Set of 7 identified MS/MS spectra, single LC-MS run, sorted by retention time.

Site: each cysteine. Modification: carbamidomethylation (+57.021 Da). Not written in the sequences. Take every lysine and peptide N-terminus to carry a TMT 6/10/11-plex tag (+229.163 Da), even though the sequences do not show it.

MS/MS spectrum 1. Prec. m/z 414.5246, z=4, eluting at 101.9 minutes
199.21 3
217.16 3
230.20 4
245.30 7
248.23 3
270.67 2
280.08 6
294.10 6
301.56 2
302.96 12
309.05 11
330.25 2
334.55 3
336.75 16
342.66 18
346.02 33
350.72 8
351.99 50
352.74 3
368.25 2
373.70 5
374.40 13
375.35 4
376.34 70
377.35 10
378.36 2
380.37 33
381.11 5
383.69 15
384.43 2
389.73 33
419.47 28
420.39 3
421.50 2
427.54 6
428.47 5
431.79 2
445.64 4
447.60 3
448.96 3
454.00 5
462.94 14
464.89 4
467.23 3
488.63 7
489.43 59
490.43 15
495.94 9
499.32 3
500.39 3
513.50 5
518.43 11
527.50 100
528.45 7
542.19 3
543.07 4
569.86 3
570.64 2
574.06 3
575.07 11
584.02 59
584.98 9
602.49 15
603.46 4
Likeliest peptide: IPCRVVVLLK
Chance of being right: 0.95
Could also be: none found
Fragment matches:
199.21 3 ?
217.16 3 ?
230.20 4 ?
245.30 7 ?
248.23 3 ?
270.67 2 ?
280.08 6 ?
294.10 6 ?
301.56 2 ?
302.96 12 ?
309.05 11 ?
330.25 2 ?
334.55 3 ?
336.75 16 ?
342.66 18 ?
346.02 33 ?
350.72 8 ?
351.99 50 ?
352.74 3 ?
368.25 2 ?
373.70 5 ?
374.40 13 ?
375.35 4 ?
376.34 70 y1
377.35 10 y1 13C
378.36 2 ?
380.37 33 ?
381.11 5 ?
383.69 15 ?
384.43 2 ?
389.73 33 ?
419.47 28 b5-H2O 2+
420.39 3 ?
421.50 2 ?
427.54 6 ?
428.47 5 ?
431.79 2 ?
445.64 4 ?
447.60 3 ?
448.96 3 ?
454.00 5 ?
462.94 14 ?
464.89 4 ?
467.23 3 ?
488.63 7 ?
489.43 59 y2
490.43 15 y2 13C
495.94 9 ?
499.32 3 ?
500.39 3 ?
513.50 5 ?
518.43 11 b7-H2O 2+
527.50 100 b7 2+
528.45 7 ?
542.19 3 ?
543.07 4 ?
569.86 3 ?
570.64 2 ?
574.06 3 ?
575.07 11 b8-H2O 2+
584.02 59 b8 2+
584.98 9 ?
602.49 15 y3
603.46 4 y3 13C

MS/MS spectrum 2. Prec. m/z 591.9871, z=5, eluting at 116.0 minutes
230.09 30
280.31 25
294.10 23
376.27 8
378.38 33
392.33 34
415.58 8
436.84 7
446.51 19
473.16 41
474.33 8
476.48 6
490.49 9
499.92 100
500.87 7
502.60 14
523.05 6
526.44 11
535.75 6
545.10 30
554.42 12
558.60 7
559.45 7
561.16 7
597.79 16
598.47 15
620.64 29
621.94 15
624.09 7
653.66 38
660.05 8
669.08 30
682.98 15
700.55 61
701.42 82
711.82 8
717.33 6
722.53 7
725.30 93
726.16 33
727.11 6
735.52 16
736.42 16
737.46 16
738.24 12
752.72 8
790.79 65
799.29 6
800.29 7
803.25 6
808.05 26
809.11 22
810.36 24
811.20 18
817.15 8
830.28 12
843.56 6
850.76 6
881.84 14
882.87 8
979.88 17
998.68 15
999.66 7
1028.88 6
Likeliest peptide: KPVPVKPAQEPVPAKPK
Chance of being right: 0.99
Could also be: none found
Fragment matches:
230.09 30 ?
280.31 25 ?
294.10 23 ?
376.27 8 y1
378.38 33 ?
392.33 34 b3 2+
415.58 8 ?
436.84 7 ?
446.51 19 ?
473.16 41 y2
474.33 8 y2 13C
476.48 6 ?
490.49 9 b5 2+
499.92 100 y5 2+
500.87 7 ?
502.60 14 b8 3+ or y10-H2O 3+
523.05 6 ?
526.44 11 ?
535.75 6 ?
545.10 30 ?
554.42 12 ?
558.60 7 ?
559.45 7 ?
561.16 7 ?
597.79 16 ?
598.47 15 ?
620.64 29 b11 3+
621.94 15 ?
624.09 7 ?
653.66 38 b12 3+ or y8-H2O 2+
660.05 8 ?
669.08 30 b6 2+
682.98 15 ?
700.55 61 ?
701.42 82 ?
711.82 8 ?
717.33 6 ?
722.53 7 ?
725.30 93 y14 3+
726.16 33 ?
727.11 6 ?
735.52 16 ?
736.42 16 ?
737.46 16 ?
738.24 12 ?
752.72 8 ?
790.79 65 y16 3+
799.29 6 ?
800.29 7 ?
803.25 6 ?
808.05 26 b9-H2O 2+
809.11 22 ?
810.36 24 y11 2+
811.20 18 ?
817.15 8 b9 2+
830.28 12 ?
843.56 6 ?
850.76 6 ?
881.84 14 b10 2+
882.87 8 ?
979.88 17 b12 2+ or b5
998.68 15 y5
999.66 7 y5 13C
1028.88 6 ?

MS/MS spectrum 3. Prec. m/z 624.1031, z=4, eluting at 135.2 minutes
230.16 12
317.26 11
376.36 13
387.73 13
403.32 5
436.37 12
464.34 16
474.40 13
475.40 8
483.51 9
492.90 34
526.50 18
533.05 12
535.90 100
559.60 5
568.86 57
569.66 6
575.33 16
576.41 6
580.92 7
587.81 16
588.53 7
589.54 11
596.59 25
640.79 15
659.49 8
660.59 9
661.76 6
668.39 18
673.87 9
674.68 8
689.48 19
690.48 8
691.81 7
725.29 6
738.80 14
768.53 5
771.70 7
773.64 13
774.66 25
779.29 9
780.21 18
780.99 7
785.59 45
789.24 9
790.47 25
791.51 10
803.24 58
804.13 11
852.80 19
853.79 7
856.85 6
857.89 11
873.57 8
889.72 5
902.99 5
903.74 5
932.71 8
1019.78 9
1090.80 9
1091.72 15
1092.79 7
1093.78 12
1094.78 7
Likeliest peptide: KKSEWEEVTNTAVER
Chance of being right: 0.99
Could also be: none found
Fragment matches:
230.16 12 ?
317.26 11 ?
376.36 13 ?
387.73 13 ?
403.32 5 y3
436.37 12 y8-H2O 2+
464.34 16 ?
474.40 13 y4
475.40 8 ?
483.51 9 ?
492.90 34 ?
526.50 18 ?
533.05 12 ?
535.90 100 b7 3+
559.60 5 a1
568.86 57 b8 3+
569.66 6 ?
575.33 16 y5
576.41 6 y5 13C
580.92 7 b4 2+
587.81 16 ?
588.53 7 ?
589.54 11 ?
596.59 25 ?
640.79 15 b10 3+
659.49 8 ?
660.59 9 ?
661.76 6 ?
668.39 18 ?
673.87 9 ?
674.68 8 ?
689.48 19 y6
690.48 8 y6 13C
691.81 7 ?
725.29 6 ?
738.80 14 b6 2+
768.53 5 ?
771.70 7 ?
773.64 13 ?
774.66 25 ?
779.29 9 ?
780.21 18 ?
780.99 7 ?
785.59 45 ?
789.24 9 ?
790.47 25 y7
791.51 10 y7 13C
803.24 58 b7 2+
804.13 11 ?
852.80 19 b8 2+
853.79 7 ?
856.85 6 ?
857.89 11 ?
873.57 8 ?
889.72 5 y8
902.99 5 ?
903.74 5 ?
932.71 8 ?
1019.78 9 ?
1090.80 9 ?
1091.72 15 ?
1092.79 7 ?
1093.78 12 ?
1094.78 7 ?

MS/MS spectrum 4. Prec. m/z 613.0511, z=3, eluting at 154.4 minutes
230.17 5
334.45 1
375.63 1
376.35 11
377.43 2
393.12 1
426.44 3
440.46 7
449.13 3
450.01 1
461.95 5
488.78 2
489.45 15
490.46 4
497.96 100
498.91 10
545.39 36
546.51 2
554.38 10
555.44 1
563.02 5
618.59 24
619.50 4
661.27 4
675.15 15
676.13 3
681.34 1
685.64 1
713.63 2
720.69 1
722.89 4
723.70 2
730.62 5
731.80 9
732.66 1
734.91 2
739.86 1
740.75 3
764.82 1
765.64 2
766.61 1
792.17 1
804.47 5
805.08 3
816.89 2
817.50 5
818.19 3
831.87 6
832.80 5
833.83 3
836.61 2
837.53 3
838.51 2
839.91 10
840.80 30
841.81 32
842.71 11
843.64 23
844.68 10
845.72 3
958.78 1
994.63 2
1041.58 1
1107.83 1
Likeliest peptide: YKEDLQILK
Chance of being right: 0.99
Could also be: none found
Fragment matches:
230.17 5 ?
334.45 1 ?
375.63 1 ?
376.35 11 y1
377.43 2 y1 13C
393.12 1 ?
426.44 3 ?
440.46 7 b3 2+
449.13 3 ?
450.01 1 ?
461.95 5 ?
488.78 2 ?
489.45 15 y2
490.46 4 y2 13C
497.96 100 b4 2+
498.91 10 ?
545.39 36 b5-H2O 2+
546.51 2 ?
554.38 10 b5 2+
555.44 1 ?
563.02 5 ?
618.59 24 b6 2+
619.50 4 ?
661.27 4 ?
675.15 15 b7 2+
676.13 3 ?
681.34 1 ?
685.64 1 ?
713.63 2 ?
720.69 1 ?
722.89 4 ?
723.70 2 ?
730.62 5 y4
731.80 9 b8 2+
732.66 1 ?
734.91 2 ?
739.86 1 ?
740.75 3 ?
764.82 1 ?
765.64 2 ?
766.61 1 ?
792.17 1 ?
804.47 5 ?
805.08 3 ?
816.89 2 ?
817.50 5 ?
818.19 3 ?
831.87 6 ?
832.80 5 ?
833.83 3 ?
836.61 2 ?
837.53 3 ?
838.51 2 ?
839.91 10 ?
840.80 30 ?
841.81 32 ?
842.71 11 ?
843.64 23 y5
844.68 10 y5 13C
845.72 3 ?
958.78 1 ?
994.63 2 b4
1041.58 1 ?
1107.83 1 ?

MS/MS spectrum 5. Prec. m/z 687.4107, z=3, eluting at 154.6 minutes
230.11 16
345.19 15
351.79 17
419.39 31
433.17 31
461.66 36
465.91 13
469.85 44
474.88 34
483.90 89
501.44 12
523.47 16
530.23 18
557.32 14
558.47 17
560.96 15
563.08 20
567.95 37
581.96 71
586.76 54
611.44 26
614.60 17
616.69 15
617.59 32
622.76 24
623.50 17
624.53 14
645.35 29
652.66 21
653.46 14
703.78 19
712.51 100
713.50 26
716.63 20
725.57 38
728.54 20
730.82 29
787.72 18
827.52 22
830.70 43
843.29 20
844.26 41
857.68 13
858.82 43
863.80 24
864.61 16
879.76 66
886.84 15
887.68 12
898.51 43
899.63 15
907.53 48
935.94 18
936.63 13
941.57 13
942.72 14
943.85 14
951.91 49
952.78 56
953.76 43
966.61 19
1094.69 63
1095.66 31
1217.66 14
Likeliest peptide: DKYTPVADTPILIR
Chance of being right: 0.99
Could also be: none found
Fragment matches:
230.11 16 ?
345.19 15 b1
351.79 17 b2 2+
419.39 31 ?
433.17 31 b3 2+
461.66 36 ?
465.91 13 ?
469.85 44 ?
474.88 34 ?
483.90 89 b4 2+
501.44 12 ?
523.47 16 ?
530.23 18 ?
557.32 14 ?
558.47 17 ?
560.96 15 ?
563.08 20 ?
567.95 37 ?
581.96 71 b6 2+
586.76 54 ?
611.44 26 y5
614.60 17 ?
616.69 15 ?
617.59 32 b7 2+
622.76 24 ?
623.50 17 ?
624.53 14 ?
645.35 29 ?
652.66 21 ?
653.46 14 ?
703.78 19 ?
712.51 100 y6
713.50 26 y6 13C
716.63 20 b9-H2O 2+
725.57 38 b9 2+
728.54 20 ?
730.82 29 ?
787.72 18 ?
827.52 22 y7
830.70 43 b11 2+
843.29 20 ?
844.26 41 ?
857.68 13 ?
858.82 43 y13 2+
863.80 24 ?
864.61 16 ?
879.76 66 ?
886.84 15 ?
887.68 12 ?
898.51 43 y8
899.63 15 y8 13C
907.53 48 ?
935.94 18 ?
936.63 13 ?
941.57 13 ?
942.72 14 ?
943.85 14 ?
951.91 49 ?
952.78 56 ?
953.76 43 ?
966.61 19 b4
1094.69 63 y10
1095.66 31 y10 13C
1217.66 14 ?

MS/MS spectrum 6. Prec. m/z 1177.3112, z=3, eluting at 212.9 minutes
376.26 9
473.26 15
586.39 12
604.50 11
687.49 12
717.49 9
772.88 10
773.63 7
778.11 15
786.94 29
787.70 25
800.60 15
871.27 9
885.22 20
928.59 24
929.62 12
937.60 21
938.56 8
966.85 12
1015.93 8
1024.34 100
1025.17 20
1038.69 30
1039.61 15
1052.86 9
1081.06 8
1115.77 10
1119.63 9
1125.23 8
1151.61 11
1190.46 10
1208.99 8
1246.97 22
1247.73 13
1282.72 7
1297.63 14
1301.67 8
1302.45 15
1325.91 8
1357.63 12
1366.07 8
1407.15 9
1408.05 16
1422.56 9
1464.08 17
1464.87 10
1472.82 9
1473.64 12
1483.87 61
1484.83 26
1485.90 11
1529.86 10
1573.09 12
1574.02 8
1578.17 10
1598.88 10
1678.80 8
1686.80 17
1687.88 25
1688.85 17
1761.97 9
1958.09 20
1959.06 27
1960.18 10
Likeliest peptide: NEITLQWTKPVYDGGSMITGYIVEK
Chance of being right: 0.99
Could also be: none found
Fragment matches:
376.26 9 y1
473.26 15 b2
586.39 12 b3
604.50 11 y3
687.49 12 b4
717.49 9 y4
772.88 10 y17 3+
773.63 7 ?
778.11 15 ?
786.94 29 b9 2+
787.70 25 ?
800.60 15 ?
871.27 9 ?
885.22 20 b11 2+
928.59 24 b6
929.62 12 b6 13C
937.60 21 y6
938.56 8 y6 13C
966.85 12 b12 2+
1015.93 8 b13-NH3 2+
1024.34 100 b13 2+
1025.17 20 ?
1038.69 30 y7
1039.61 15 y7 13C
1052.86 9 b14 2+
1081.06 8 b15 2+
1115.77 10 b16-H2O 2+
1119.63 9 ?
1125.23 8 ?
1151.61 11 y8
1190.46 10 b17 2+
1208.99 8 y18 2+
1246.97 22 b18 2+
1247.73 13 ?
1282.72 7 y9
1297.63 14 b19 2+
1301.67 8 y19 2+
1302.45 15 ?
1325.91 8 b20 2+
1357.63 12 ?
1366.07 8 y20 2+
1407.15 9 b21 2+
1408.05 16 ?
1422.56 9 y21 2+
1464.08 17 b22 2+ or y22-H2O 2+
1464.87 10 ?
1472.82 9 y22 2+
1473.64 12 ?
1483.87 61 y12
1484.83 26 y12 13C
1485.90 11 ?
1529.86 10 ?
1573.09 12 b9
1574.02 8 b9 13C
1578.17 10 b24 2+
1598.88 10 y13
1678.80 8 ?
1686.80 17 ?
1687.88 25 ?
1688.85 17 ?
1761.97 9 y14
1958.09 20 y16
1959.06 27 y16 13C
1960.18 10 ?

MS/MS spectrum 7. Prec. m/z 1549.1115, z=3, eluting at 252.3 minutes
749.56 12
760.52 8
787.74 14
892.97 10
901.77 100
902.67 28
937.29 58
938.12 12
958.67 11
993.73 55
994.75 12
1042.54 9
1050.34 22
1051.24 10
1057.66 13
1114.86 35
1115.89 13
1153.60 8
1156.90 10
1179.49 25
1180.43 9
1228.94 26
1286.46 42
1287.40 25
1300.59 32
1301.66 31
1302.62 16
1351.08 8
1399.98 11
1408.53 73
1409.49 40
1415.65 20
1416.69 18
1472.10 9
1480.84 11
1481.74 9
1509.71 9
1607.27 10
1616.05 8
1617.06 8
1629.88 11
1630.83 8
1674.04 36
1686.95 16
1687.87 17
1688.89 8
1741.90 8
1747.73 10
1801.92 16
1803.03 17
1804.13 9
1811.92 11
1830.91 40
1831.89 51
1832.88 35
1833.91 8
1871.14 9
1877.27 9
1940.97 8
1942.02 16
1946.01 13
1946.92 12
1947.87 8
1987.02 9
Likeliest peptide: MLGQTPTKEELDAIIEEVDEDGSGTIDFEEFLVMMVR
Chance of being right: 0.99
Could also be: none found
Fragment matches:
749.56 12 ?
760.52 8 b5
787.74 14 ?
892.97 10 ?
901.77 100 b12 2+
902.67 28 ?
937.29 58 b13 2+
938.12 12 ?
958.67 11 ?
993.73 55 b14 2+
994.75 12 ?
1042.54 9 ?
1050.34 22 b15 2+
1051.24 10 ?
1057.66 13 ?
1114.86 35 b16 2+
1115.89 13 ?
1153.60 8 y9
1156.90 10 ?
1179.49 25 ?
1180.43 9 ?
1228.94 26 b18 2+
1286.46 42 b19 2+
1287.40 25 ?
1300.59 32 y10
1301.66 31 y10 13C
1302.62 16 ?
1351.08 8 b20 2+
1399.98 11 ?
1408.53 73 b21 2+
1409.49 40 ?
1415.65 20 y11
1416.69 18 y11 13C
1472.10 9 ?
1480.84 11 ?
1481.74 9 ?
1509.71 9 ?
1607.27 10 b26-NH3 2+ or b26-H2O 2+
1616.05 8 b26 2+
1617.06 8 ?
1629.88 11 y13
1630.83 8 y13 13C
1674.04 36 ?
1686.95 16 b11
1687.87 17 b11 13C
1688.89 8 ?
1741.90 8 ?
1747.73 10 ?
1801.92 16 b12
1803.03 17 b12 13C
1804.13 9 ?
1811.92 11 ?
1830.91 40 y16
1831.89 51 y16 13C
1832.88 35 ?
1833.91 8 ?
1871.14 9 ?
1877.27 9 ?
1940.97 8 ?
1942.02 16 ?
1946.01 13 y17
1946.92 12 y17 13C
1947.87 8 ?
1987.02 9 ?

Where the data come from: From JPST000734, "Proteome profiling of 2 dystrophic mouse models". The sample derives from Mus musculus. Sample details: strain: C57BL/6 background; material: tibialis anterior muscle; health: mixed: healthy and Duchenne muscular dystrophy models; time: 16 weeks of age; multiplexed genotypes: wild type, mdx, mdx52 (3 mice each). Proteolytic enzyme: trypsin. Spectra from Q Exactive, fragmentation method CID. MS2 resolution: low (0.5 m/z tolerance).